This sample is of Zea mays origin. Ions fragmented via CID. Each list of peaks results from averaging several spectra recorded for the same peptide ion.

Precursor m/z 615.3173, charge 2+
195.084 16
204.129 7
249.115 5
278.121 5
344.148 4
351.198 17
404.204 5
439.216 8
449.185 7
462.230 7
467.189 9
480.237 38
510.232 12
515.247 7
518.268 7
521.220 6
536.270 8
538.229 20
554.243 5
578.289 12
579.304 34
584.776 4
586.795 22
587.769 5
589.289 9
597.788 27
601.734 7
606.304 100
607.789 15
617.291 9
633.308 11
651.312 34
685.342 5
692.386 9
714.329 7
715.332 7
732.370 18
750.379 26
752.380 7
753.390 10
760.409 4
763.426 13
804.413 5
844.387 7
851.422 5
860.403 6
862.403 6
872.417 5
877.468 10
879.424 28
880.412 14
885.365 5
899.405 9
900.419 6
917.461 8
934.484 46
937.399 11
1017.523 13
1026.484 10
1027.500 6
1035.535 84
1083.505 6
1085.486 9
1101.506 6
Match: GHTGNAIVEFGK
Certainty: almost certain
Monoisotopic mass: 1228.6200 Da
Explained intensity: 74%
Cleavages seen: 11 of 11
Order not fixed by the main ion series: none
Fragment ions:
195.084 16 b2
204.129 7 y2
249.115 5 unknown
278.121 5 b3-H2O
344.148 4 internal-TGNA
351.198 17 y3
404.204 5 unknown
439.216 8 unknown
449.185 7 b5-H2O
462.230 7 y4-H2O
467.189 9 b5
480.237 38 y4
510.232 12 a6
515.247 7 unknown
518.268 7 y10 2+
521.220 6 unknown
536.270 8 unknown
538.229 20 b6
554.243 5 unknown
578.289 12 y11-NH3 2+
579.304 34 y5
584.776 4 unknown
586.795 22 y11 2+
587.769 5 unknown
589.289 9 unknown
597.788 27 unknown
601.734 7 unknown
606.304 100 parent-H2O 2+
607.789 15 unknown
617.291 9 unknown
633.308 11 b7-H2O
651.312 34 b7
685.342 5 unknown
692.386 9 y6
714.329 7 unknown
715.332 7 unknown
732.370 18 b8-H2O
750.379 26 b8
752.380 7 unknown
753.390 10 unknown
760.409 4 unknown
763.426 13 y7
804.413 5 unknown
844.387 7 unknown
851.422 5 a9
860.403 6 unknown
862.403 6 b9-NH3
872.417 5 unknown
877.468 10 y8
879.424 28 b9
880.412 14 b9 13C
885.365 5 unknown
899.405 9 unknown
900.419 6 unknown
917.461 8 y9-NH3
934.484 46 y9
937.399 11 unknown
1017.523 13 y10-H2O
1026.484 10 b10
1027.500 6 b10 13C
1035.535 84 y10
1083.505 6 b11
1085.486 9 unknown
1101.506 6 unknown